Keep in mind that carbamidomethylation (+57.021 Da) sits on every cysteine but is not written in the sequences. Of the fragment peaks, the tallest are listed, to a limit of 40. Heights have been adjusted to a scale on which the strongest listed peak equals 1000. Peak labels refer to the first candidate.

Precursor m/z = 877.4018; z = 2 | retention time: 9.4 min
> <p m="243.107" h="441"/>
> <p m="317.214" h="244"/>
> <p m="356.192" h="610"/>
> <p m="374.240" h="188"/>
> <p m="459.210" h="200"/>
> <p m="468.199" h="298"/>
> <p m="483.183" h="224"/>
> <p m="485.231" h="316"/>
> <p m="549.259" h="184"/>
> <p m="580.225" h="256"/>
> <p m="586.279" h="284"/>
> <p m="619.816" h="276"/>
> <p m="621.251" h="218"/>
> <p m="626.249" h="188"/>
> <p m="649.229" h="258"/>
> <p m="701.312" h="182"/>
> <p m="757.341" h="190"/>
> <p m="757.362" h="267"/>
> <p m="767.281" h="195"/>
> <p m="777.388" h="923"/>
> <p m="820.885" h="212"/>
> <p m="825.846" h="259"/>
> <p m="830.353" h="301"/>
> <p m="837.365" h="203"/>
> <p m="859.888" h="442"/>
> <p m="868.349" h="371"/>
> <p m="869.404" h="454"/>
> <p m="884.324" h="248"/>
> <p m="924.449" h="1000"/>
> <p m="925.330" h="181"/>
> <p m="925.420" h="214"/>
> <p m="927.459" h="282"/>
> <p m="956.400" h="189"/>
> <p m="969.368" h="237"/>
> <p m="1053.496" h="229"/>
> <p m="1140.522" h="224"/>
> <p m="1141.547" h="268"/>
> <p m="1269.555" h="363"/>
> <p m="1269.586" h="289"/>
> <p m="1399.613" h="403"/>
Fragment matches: nothing assigned
What it could be: none found

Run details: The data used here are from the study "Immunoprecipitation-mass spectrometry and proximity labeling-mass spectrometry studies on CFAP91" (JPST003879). Organism: Mus musculus. The study asks which proteins interact with or lie close to the radial spoke 3 protein CFAP91 in mouse testis and sperm. Testis lysates from wild-type mice and from Cfap91 knockout mice rescued with a CFAP91-BioID2-3xFLAG transgene were immunoprecipitated with anti-FLAG. Sperm from the same genotypes were biotin-labelled and streptavidin pull-downs were analysed by LC-MS/MS. Experimental condition: method: nanoLC-MS/MS, timsTOF Pro. The protein sample was treated with trypsin for digestion.